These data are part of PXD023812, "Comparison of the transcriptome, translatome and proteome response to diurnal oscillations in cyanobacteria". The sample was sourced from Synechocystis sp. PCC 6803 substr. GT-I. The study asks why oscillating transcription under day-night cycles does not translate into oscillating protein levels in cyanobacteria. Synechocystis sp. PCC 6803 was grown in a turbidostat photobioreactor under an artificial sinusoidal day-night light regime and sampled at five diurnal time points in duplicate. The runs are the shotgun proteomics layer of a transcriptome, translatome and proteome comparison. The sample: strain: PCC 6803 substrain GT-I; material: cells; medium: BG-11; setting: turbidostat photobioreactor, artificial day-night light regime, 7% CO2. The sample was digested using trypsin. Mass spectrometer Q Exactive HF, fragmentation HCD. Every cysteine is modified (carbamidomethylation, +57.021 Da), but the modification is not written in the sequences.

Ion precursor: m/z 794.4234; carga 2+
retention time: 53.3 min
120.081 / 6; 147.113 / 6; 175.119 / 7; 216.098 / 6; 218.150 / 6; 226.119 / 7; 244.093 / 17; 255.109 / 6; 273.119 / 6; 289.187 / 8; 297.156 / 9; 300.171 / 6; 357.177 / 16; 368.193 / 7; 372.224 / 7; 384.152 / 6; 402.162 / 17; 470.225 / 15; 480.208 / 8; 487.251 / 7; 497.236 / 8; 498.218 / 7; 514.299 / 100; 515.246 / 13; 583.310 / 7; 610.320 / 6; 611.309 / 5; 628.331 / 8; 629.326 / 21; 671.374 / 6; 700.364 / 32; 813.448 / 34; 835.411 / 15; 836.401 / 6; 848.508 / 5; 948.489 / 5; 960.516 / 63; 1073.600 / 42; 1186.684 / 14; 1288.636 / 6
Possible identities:
- GTNELLFLADPQAAK, probability 99%
Theoretical neutral mass: 1586.8304 Da
Backbone bonds with an ion: 11 of 14
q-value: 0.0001
From protein: Sll1696 protein (sll1696, P73702)
Residues: 166-180
Species: Synechocystis sp.
Precursor neutral mass: 1586.832 Da
Order not fixed by the main ion series: G1-N3, P11-Q12
Peak annotations:
| m/z | ion |
|---|---|
| 147.113 | y1 |
| 218.150 | y2 |
| 289.187 | y3 |
| 514.299 | y5 |
| 629.326 | y6 |
| 700.364 | y7 |
| 813.448 | y8 |
| 960.516 | y9 |
| 1073.600 | y10 |
| 1186.684 | y11 |
| 273.119 | b3 |
| 402.162 | b4 |
| 515.246 | b5 |
| 628.331 | b6 |
| 255.109 | b3-H2O |
| 384.152 | b4-H2O |
| 497.236 | b5-H2O |
| 498.218 | b5-NH3 |
| 610.320 | b6-H2O |
| 611.309 | b6-NH3 |
| 487.251 | a5 |
| 216.098 | internal-TN |
| 226.119 | internal-PQ |
| 244.093 | internal-NE |
| 297.156 | internal-PQA |
| 357.177 | internal-NEL |
| 368.193 | internal-PQAA |
| 120.081 | F immonium |